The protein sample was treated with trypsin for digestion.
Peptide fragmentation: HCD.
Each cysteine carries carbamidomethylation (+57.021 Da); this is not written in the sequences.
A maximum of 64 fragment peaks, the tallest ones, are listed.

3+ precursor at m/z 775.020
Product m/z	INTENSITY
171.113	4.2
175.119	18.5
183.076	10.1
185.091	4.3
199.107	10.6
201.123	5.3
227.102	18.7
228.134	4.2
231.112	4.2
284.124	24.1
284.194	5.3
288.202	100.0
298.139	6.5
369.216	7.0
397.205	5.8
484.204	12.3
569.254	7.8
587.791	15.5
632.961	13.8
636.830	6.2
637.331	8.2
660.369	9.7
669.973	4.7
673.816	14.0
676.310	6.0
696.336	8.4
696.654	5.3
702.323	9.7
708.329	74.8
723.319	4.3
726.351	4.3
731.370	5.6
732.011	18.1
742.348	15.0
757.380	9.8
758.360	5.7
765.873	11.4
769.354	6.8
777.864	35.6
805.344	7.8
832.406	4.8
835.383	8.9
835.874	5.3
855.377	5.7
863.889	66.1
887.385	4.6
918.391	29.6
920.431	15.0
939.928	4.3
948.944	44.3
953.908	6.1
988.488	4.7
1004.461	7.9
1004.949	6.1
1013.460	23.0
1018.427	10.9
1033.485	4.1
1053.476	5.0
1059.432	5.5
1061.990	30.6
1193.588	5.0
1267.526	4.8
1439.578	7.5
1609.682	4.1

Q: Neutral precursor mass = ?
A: 2322.038 Da, i.e. (m/z − 1.00728) × 3.

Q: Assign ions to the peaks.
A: 175.119 (y1), 288.202 (y2), 660.369 (y6), 832.406 (y8), 587.791 (y11 2+), 673.816 (y13 2+), 742.348 (y14 2+), 777.864 (y15 2+), 835.383 (y16 2+), 863.889 (y17 2+), 920.431 (y18 2+), 948.944 (y19 2+), 1013.460 (y20 2+), 1061.990 (y21 2+), 708.329 (y21 3+), 732.011 (y22 3+), 298.139 (b3), 484.204 (b5), 1018.427 (b21 2+), 757.380 (y7-H2O), 758.360 (y7-NH3), 855.377 (y17-NH3 2+), 939.928 (y19-H2O 2+), 1004.461 (y20-H2O 2+), 1004.949 (y20-NH3 2+), 1053.476 (y21-NH3 2+), 183.076 (b2-H2O), 769.354 (p-NH3 3+), 171.113 (internal-GL), 199.107 (internal-PE-CO), 201.123 (internal-LS), 227.102 (internal-PE), 228.134 (internal-GLG), 284.124 (internal-PEG), 397.205 (internal-PEGL), 569.254 (internal-PEGLGD)

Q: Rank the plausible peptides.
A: [+42.0106]-SAPEGLGDAHGDADRGDLSGDLR (99%)